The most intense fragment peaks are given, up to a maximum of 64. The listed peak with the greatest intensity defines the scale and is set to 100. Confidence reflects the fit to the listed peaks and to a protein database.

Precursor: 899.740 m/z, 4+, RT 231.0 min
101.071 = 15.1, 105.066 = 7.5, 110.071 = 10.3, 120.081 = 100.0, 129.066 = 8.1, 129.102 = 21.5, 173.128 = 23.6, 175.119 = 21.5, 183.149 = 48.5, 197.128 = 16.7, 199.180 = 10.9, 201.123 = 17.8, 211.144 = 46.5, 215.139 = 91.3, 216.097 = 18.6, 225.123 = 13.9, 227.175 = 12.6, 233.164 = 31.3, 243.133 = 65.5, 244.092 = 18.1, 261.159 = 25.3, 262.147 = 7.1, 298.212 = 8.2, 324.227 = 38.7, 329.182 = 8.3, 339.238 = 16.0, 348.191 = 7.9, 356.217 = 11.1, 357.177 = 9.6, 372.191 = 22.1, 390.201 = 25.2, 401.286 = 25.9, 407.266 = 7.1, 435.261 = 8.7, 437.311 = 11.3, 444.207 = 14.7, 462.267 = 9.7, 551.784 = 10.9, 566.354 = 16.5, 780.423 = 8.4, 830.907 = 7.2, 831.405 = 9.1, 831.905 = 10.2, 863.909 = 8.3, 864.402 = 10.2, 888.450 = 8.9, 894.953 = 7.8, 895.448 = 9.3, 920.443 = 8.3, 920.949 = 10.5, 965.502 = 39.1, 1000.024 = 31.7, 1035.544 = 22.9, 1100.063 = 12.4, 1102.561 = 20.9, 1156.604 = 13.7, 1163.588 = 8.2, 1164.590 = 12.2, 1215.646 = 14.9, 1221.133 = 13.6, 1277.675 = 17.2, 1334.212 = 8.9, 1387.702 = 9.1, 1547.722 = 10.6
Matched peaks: y(1) = 175.12 | y(3) = 401.29 | y(6) = 780.42 | y(8) = 965.50 | y(9) = 1102.56 | y(9)++ = 551.78 | y(10) = 1215.65 | y(12) = 1387.70 | y(13) = 1547.72 | y(14)++ = 830.91 | y(15)++ = 894.95 | y(17)++ = 1000.02 | y(18)++ = 1035.54 | y(19)++ = 1100.06 | y(20)++ = 1156.60 | y(21)++ = 1221.13 | y(22)++ = 1277.68 | y(23)++ = 1334.21 | b(2) = 243.13 | b(3) = 390.20 | b(2)-H2O = 225.12 | b(3)-H2O = 372.19 | a(2) = 215.14 | internal LS-CO = 173.13 | internal PI-CO = 183.15 | internal IL-CO = 199.18 | internal LS = 201.12 | internal PI = 211.14 | internal SQ = 216.10 | internal IL = 227.18 | internal IF-CO = 233.16 | internal IF = 261.16 | internal PIL = 324.23 | internal LSQ = 329.18 | internal PLK = 339.24 | internal FLS = 348.19 | internal LLE = 356.22 | internal PILL = 437.31 | internal PILLE = 566.35 | immonium Q = 101.07 | immonium H = 110.07 | immonium F = 120.08 | y(14)++ isotope = 831.41 | y(14)++ 2nd isotope = 831.91 | y(15)++ isotope = 895.45
Best match: EIFLSQPILLELEAPLKIC[Carbamidomethyl]GDIHGQYTDLLR at M+1 - fairly high
Theoretical neutral mass: 3593.9167 Da; Share of listed intensity explained: 83%; Source protein: Serine/threonine-protein phosphatase PP1-beta catalytic subunit (PPP1CB, P62140); Position in protein: 43-73; Organism: Homo sapiens; Residues the ladder does not order: E1-I2, L4-I8, P15-L16, G20-D21, G24-Q25, Y26-D28

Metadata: This sample is of Homo sapiens origin. Sample conditions: strain: HUVEC (primary human umbilical vein endothelial cells); material: endothelial cells; treatment: interleukin 1-beta; extract: nuclear protein fraction; method: label-free DDA, Q Exactive. Proteolysis: trypsin. Fragmentation used: HCD.